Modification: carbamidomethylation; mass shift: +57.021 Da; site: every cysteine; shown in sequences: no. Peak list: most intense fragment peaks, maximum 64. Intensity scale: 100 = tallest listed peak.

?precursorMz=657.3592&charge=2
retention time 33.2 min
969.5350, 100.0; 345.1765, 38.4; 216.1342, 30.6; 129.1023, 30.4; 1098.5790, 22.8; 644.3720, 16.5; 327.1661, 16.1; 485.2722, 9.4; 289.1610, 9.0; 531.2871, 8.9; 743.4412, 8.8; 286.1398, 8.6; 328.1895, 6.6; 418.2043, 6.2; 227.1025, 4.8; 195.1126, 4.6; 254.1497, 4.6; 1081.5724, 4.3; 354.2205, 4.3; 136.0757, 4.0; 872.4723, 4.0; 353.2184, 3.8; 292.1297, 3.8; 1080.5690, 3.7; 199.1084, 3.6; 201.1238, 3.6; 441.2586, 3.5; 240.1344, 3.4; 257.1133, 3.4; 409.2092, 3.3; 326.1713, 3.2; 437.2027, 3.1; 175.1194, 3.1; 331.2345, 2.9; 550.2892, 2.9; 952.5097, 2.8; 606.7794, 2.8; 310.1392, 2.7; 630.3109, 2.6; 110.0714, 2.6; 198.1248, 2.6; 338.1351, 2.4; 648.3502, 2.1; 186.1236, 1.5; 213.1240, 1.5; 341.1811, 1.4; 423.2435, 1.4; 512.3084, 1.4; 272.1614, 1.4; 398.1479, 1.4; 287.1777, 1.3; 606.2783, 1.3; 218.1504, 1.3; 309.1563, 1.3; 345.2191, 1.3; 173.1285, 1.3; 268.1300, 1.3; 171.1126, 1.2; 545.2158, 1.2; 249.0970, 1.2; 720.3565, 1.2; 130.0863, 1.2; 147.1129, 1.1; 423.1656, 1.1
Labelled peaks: y1 175.1194 | b2-H2O 198.1248 | b2-NH3 199.1084 | b2 216.1342 | internal EP 227.1025 | b5(2+) 286.1398 | y2 289.1610 | internal PEV 326.1713 | b3-H2O 327.1661 | b3 345.1765 | y3 418.2043 | y8(2+) 485.2722 | y4 531.2871 | y5 644.3720 | precursor-H2O(2+) 648.3502 | y6 743.4412 | y8-NH3 952.5097 | y8 969.5350 | y9-H2O 1080.5690 | y9-H2O+i 1081.5724 | y9 1098.5790
Rank 1: SKEPEVLLENR
How sure: 99%
Not ruled out: none found
Elemental formula: C56H96N16O20 | Theoretical neutral mass: 1312.6987 Da | Explained intensity: 70% | Bond coverage: 8 of 10 | Protein match: Angiopoietin-related protein 2 (ANGPTL2, Q9UKU9) | Residues whose order the peaks leave open: S1-K2, P4-E5

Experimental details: The specimen is from Homo sapiens. Frag. method: HCD.